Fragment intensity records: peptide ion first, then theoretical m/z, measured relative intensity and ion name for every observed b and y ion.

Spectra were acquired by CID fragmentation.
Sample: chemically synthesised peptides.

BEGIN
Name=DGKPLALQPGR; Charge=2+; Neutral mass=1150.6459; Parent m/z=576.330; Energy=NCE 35
(173.056 1) <b2>
(175.119 5) <y1>
(232.140 1) <y2>
(256.147 1) <b5++>
(285.672 1) <y5++>
(301.151 47) <b3>
(321.190 1) <y6++>
(329.193 95) <y3>
(348.208 1) <b7++>
(377.732 1) <y7++>
(398.203 9) <b4>
(412.237 2) <b8++>
(426.259 108) <y8++>
(457.252 67) <y4>
(460.764 1) <b9++>
(489.274 1) <b10++>
(490.306 78) <y9++>
(511.287 40) <b5>
(518.817 274) <y10++>
(570.336 92) <y5>
(582.325 14) <b6>
(641.373 96) <y6>
(695.409 41) <b7>
(754.457 38) <y7>
(823.467 54) <b8>
(851.510 999) <y8>
(920.520 1) <b9>
(977.541 3) <b10>
(979.605 1) <y9>
END

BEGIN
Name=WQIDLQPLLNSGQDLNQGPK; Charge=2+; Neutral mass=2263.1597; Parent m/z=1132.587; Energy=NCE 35
(315.145 3) <b2>
(428.229 37) <b3>
(429.246 28) <y4>
(522.259 12) <y10++>
(543.256 140) <b4>
(543.289 140) <y5>
(579.281 6) <y11++>
(656.340 134) <b5>
(656.373 134) <y6>
(692.365 4) <y13++>
(740.891 42) <y14++>
(771.400 61) <y7>
(784.399 234) <b6>
(804.921 34) <y15++>
(861.463 18) <y16++>
(881.452 22) <b7>
(899.458 41) <y8>
(918.976 13) <y17++>
(956.480 125) <y9>
(975.518 85) <y18++>
(994.536 83) <b8>
(1039.547 21) <y19++>
(1043.512 198) <y10>
(1107.620 142) <b9>
(1157.555 276) <y11>
(1221.663 54) <b10>
(1270.639 157) <y12>
(1308.695 37) <b11>
(1365.716 9) <b12>
(1383.723 32) <y13>
(1480.775 999) <y14>
(1493.775 24) <b13>
(1608.802 135) <b14>
(1608.834 135) <y15>
(1721.886 70) <b15>
(1721.918 70) <y16>
(1835.929 13) <b16>
(1836.945 76) <y17>
(1950.029 21) <y18>
(1963.987 14) <b17>
END

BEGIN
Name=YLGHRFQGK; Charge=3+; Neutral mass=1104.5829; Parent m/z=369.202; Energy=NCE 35
(102.571 1) <y2++>
(166.600 1) <y3++>
(204.134 1) <y2>
(236.121 1) <b4++>
(277.155 253) <b2>
(314.172 16) <b5++>
(332.193 7) <y3>
(334.176 19) <b3>
(415.225 622) <y7++>
(451.735 17) <b7++>
(471.235 34) <b4>
(471.767 999) <y8++>
(479.261 21) <y4>
(627.336 9) <b5>
(635.362 17) <y5>
(772.421 1) <y6>
(774.405 1) <b6>
(829.443 1) <y7>
(902.463 1) <b7>
END

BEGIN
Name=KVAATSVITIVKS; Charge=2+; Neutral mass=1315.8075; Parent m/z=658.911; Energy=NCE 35
(228.171 111) <b2>
(234.145 121) <y2>
(299.208 23) <b3>
(329.200 4) <b7++>
(333.213 75) <y3>
(370.245 60) <b4>
(380.252 6) <y7++>
(385.742 10) <b8++>
(436.266 36) <b9++>
(446.297 41) <y4>
(471.293 55) <b5>
(492.808 63) <b10++>
(542.342 48) <b11++>
(545.329 14) <y11++>
(547.345 124) <y5>
(558.325 40) <b6>
(606.390 293) <b12++>
(759.497 56) <y7>
(770.477 151) <b8>
(846.529 148) <y8>
(871.525 133) <b9>
(947.577 164) <y9>
(984.609 447) <b10>
(1018.614 123) <y10>
(1083.677 999) <b11>
(1089.651 549) <y11>
(1188.720 354) <y12>
(1211.772 5) <b12>
END

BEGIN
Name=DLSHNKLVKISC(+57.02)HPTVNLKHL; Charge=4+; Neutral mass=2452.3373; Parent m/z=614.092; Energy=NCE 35
(199.132 47) <y3++>
(208.799 10) <y5+++>
(227.108 26) <b4++>
(229.118 71) <b2>
(232.454 4) <b6+++>
(241.822 18) <y6+++>
(269.161 361) <y2>
(270.149 65) <b7+++>
(284.130 10) <b5++>
(303.171 3) <b8+++>
(307.855 2) <y8+++>
(316.150 17) <b3>
(345.870 10) <b9+++>
(348.177 10) <b6++>
(353.542 16) <y9+++>
(362.229 18) <y6++>
(383.564 17) <b10+++>
(397.256 60) <y3>
(404.719 96) <b7++>
(412.575 26) <b11+++>
(453.209 79) <b4>
(454.253 67) <b8++>
(461.279 486) <y8++>
(465.919 38) <b12+++>
(473.591 28) <y12+++>
(510.340 72) <y4>
(511.605 212) <b13+++>
(516.289 96) <y13+++>
(518.301 172) <b9++>
(529.809 98) <y9++>
(543.956 111) <b14+++>
(549.312 175) <y14+++>
(567.252 87) <b5>
(574.843 200) <b10++>
(618.359 9) <b11++>
(624.383 47) <y5>
(629.705 20) <y16+++>
(648.676 214) <b17+++>
(653.340 187) <y11++>
(667.719 4) <y17+++>
(695.347 83) <b6>
(698.374 111) <b12++>
(709.882 233) <y12++>
(713.405 254) <y18+++>
(723.451 447) <y6>
(729.069 613) <b19+++>
(742.416 570) <y19+++>
(766.904 999) <b13++>
(773.930 128) <y13++>
(774.755 251) <b20+++>
(808.431 59) <b7>
(815.430 51) <b14++>
(823.464 96) <y14++>
(824.499 78) <y7>
(880.006 11) <y15++>
(907.500 118) <b8>
(915.488 75) <b16++>
(921.552 111) <y8>
(944.053 28) <y16++>
(972.510 112) <b17++>
(1001.075 36) <y17++>
(1029.052 606) <b18++>
(1035.595 8) <b9>
(1058.611 10) <y9>
(1148.679 2) <b10>
(1169.662 2) <y20++>
(1218.641 4) <y10>
(1235.711 2) <b11>
(1305.673 2) <y11>
END

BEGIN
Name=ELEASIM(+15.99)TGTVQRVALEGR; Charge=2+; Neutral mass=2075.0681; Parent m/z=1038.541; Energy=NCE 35
(361.183 23) <y3>
(372.177 118) <b3>
(443.214 20) <b4>
(474.267 87) <y4>
(514.304 64) <y9++>
(530.246 199) <b5>
(545.304 126) <y5>
(564.828 54) <y10++>
(593.339 79) <y11++>
(643.330 145) <b6>
(644.373 274) <y6>
(717.380 42) <y13++>
(766.393 115) <b14++>
(790.365 821) <b7>
(800.474 106) <y7>
(817.438 106) <y15++>
(852.957 293) <y16++>
(858.453 103) <b16++>
(891.413 481) <b8>
(917.478 368) <y17++>
(928.532 90) <y8>
(948.434 115) <b9>
(951.485 207) <b18++>
(1027.601 237) <y9>
(1049.482 52) <b10>
(1128.648 324) <y10>
(1148.550 82) <b11>
(1185.670 792) <y11>
(1276.609 50) <b12>
(1286.718 850) <y12>
(1432.710 999) <b13>
(1433.753 466) <y13>
(1531.778 43) <b14>
(1602.816 20) <b15>
(1633.869 26) <y15>
(1704.906 123) <y16>
(1715.900 28) <b16>
(1833.949 77) <y17>
(1901.964 202) <b18>
(1947.033 68) <y18>
END

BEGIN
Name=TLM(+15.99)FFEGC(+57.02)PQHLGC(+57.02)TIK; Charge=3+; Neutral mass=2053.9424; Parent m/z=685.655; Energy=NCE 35
(215.139 61) <b2>
(260.197 4) <y2>
(261.141 3) <y4++>
(289.652 2) <y5++>
(346.194 2) <y6++>
(361.245 6) <y3>
(362.174 40) <b3>
(478.753 4) <y8++>
(509.243 49) <b4>
(521.275 5) <y4>
(527.279 167) <y9++>
(578.297 34) <y5>
(607.294 71) <y10++>
(635.805 220) <y11++>
(656.311 63) <b5>
(691.381 55) <y6>
(700.326 227) <y12++>
(739.334 16) <b12++>
(773.861 491) <y13++>
(785.354 45) <b6>
(828.440 17) <y7>
(842.375 23) <b7>
(847.395 999) <y14++>
(847.860 999) <b14++>
(898.384 28) <b15++>
(956.498 6) <y8>
(1002.406 31) <b8>
(1053.551 23) <y9>
(1099.459 3) <b9>
(1213.582 3) <y10>
(1270.603 4) <y11>
END

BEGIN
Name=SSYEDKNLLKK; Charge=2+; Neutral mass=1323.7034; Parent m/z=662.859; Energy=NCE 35
(275.208 247) <y2>
(308.213 3) <y5++>
(338.135 83) <b3>
(372.261 22) <y6++>
(388.292 130) <y3>
(412.675 17) <b7++>
(429.774 72) <y7++>
(467.177 83) <b4>
(469.217 66) <b8++>
(494.295 89) <y8++>
(501.376 120) <y4>
(525.759 18) <b9++>
(575.827 999) <y9++>
(582.204 343) <b5>
(589.806 75) <b10++>
(615.419 336) <y5>
(619.343 259) <y10++>
END

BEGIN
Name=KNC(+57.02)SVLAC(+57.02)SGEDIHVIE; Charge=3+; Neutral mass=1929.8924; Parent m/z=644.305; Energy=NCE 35
(202.092 1) <b3++>
(243.145 12) <b2>
(249.140 3) <y4++>
(261.145 45) <y2>
(295.142 7) <b5++>
(305.682 2) <y5++>
(351.684 9) <b6++>
(360.213 14) <y3>
(363.195 3) <y6++>
(387.202 15) <b7++>
(403.176 7) <b3>
(427.716 6) <y7++>
(456.227 19) <y8++>
(467.218 33) <b8++>
(490.208 10) <b4>
(497.272 63) <y4>
(499.743 16) <y9++>
(510.734 21) <b9++>
(539.244 17) <b10++>
(579.758 45) <y10++>
(589.276 95) <b5>
(603.766 36) <b11++>
(610.356 35) <y5>
(615.277 21) <y11++>
(661.279 13) <b12++>
(671.819 14) <y12++>
(702.360 25) <b6>
(717.821 52) <b13++>
(721.353 10) <y13++>
(725.383 39) <y6>
(773.397 31) <b7>
(786.351 55) <b14++>
(835.885 332) <b15++>
(844.885 30) <y15++>
(854.425 48) <y7>
(892.427 999) <b16++>
(901.906 506) <y16++>
(911.447 31) <y8>
(933.428 19) <b8>
(998.479 16) <y9>
(1020.460 5) <b9>
(1077.482 1) <b10>
(1158.510 8) <y10>
(1229.547 1) <y11>
(1321.551 1) <b12>
END

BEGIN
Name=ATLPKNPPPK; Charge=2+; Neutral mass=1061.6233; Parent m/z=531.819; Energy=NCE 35
(173.092 18) <b2>
(244.166 53) <y2>
(256.166 1) <b5++>
(286.176 3) <b3>
(313.187 1) <b6++>
(341.218 84) <y3>
(361.713 10) <b7++>
(383.229 4) <b4>
(389.235 713) <y7++>
(410.240 18) <b8++>
(438.271 277) <y4>
(445.777 574) <y8++>
(458.766 12) <b9++>
(496.300 87) <y9++>
(511.324 19) <b5>
(552.314 105) <y5>
(625.367 136) <b6>
(680.409 44) <y6>
(722.420 20) <b7>
(777.462 999) <y7>
(819.472 31) <b8>
(890.546 53) <y8>
(916.525 6) <b9>
(991.594 2) <y9>
END

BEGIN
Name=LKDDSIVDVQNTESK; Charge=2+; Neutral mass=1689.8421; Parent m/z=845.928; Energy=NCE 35
(242.186 27) <b2>
(357.213 56) <b3>
(363.187 25) <y3>
(386.216 12) <b7++>
(403.206 11) <y7++>
(464.235 75) <y4>
(472.240 177) <b4>
(493.264 6) <b9++>
(510.254 12) <y9++>
(557.293 37) <b10++>
(559.272 105) <b5>
(578.278 203) <y5>
(610.312 16) <y11++>
(614.314 4) <b11++>
(672.356 401) <b6>
(706.337 338) <y6>
(725.339 16) <y13++>
(729.360 28) <b13++>
(771.425 491) <b7>
(789.386 279) <y14++>
(805.405 831) <y7>
(886.452 481) <b8>
(920.432 911) <y8>
(985.520 301) <b9>
(1019.500 999) <y9>
(1113.579 190) <b10>
(1132.584 195) <y10>
(1219.616 391) <y11>
(1227.622 67) <b11>
(1328.669 49) <b12>
(1334.643 141) <y12>
(1449.670 441) <y13>
(1457.712 177) <b13>
(1544.744 32) <b14>
(1577.765 3) <y14>
END

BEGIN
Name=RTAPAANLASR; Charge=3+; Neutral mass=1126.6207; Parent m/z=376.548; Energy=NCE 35
(167.098 1) <y3++>
(175.119 104) <y1>
(213.627 51) <b4++>
(223.640 52) <y4++>
(249.145 35) <b5++>
(258.156 12) <b2>
(262.151 396) <y2>
(280.661 171) <y5++>
(284.664 198) <b6++>
(316.180 77) <y6++>
(329.193 47) <b3>
(333.188 856) <y3>
(341.685 166) <b7++>
(398.227 999) <b8++>
(400.225 11) <y8++>
(426.246 36) <b4>
(433.746 196) <b9++>
(446.272 153) <y4>
(477.262 53) <b10++>
(486.267 6) <y10++>
(497.283 182) <b5>
(560.315 81) <y5>
(568.320 126) <b6>
(631.352 14) <y6>
(682.363 233) <b7>
(795.447 1) <b8>
END

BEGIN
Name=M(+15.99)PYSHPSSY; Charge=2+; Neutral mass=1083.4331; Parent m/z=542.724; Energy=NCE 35
(182.081 192) <y1>
(245.095 120) <b2>
(269.113 216) <y2>
(316.628 13) <b5++>
(339.148 4) <y6++>
(356.145 32) <y3>
(365.155 18) <b6++>
(408.159 87) <b3>
(408.671 275) <b7++>
(420.680 69) <y7++>
(452.187 336) <b8++>
(453.198 999) <y4>
(469.206 121) <y8++>
(495.191 58) <b4>
(590.257 62) <y5>
(632.250 760) <b5>
(677.289 283) <y6>
(729.302 26) <b6>
(816.334 186) <b7>
(840.352 394) <y7>
(903.367 56) <b8>
(937.405 190) <y8>
END

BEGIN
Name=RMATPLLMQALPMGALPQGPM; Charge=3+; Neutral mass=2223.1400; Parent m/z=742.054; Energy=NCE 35
(247.111 84) <y2>
(288.149 11) <b2>
(304.133 59) <y3>
(392.231 29) <b7++>
(432.191 16) <y4>
(457.751 144) <b8++>
(460.234 50) <b4>
(521.780 81) <b9++>
(529.244 540) <y5>
(557.286 617) <b5>
(557.299 617) <b10++>
(613.841 999) <b11++>
(642.328 126) <y6>
(662.367 30) <b12++>
(670.370 116) <b6>
(713.365 180) <y7>
(727.888 149) <b13++>
(756.398 32) <b14++>
(770.387 33) <y8>
(783.455 207) <b7>
(791.917 167) <b15++>
(848.459 957) <b16++>
(896.985 51) <b17++>
(901.427 37) <y9>
(914.495 66) <b8>
(961.015 244) <b18++>
(989.525 270) <b19++>
(998.480 758) <y10>
(1038.052 7) <b20++>
(1042.554 39) <b9>
(1111.564 74) <y11>
(1113.591 78) <b10>
(1182.601 31) <y12>
(1226.675 63) <b11>
(1310.660 80) <y13>
(1441.700 9) <y14>
END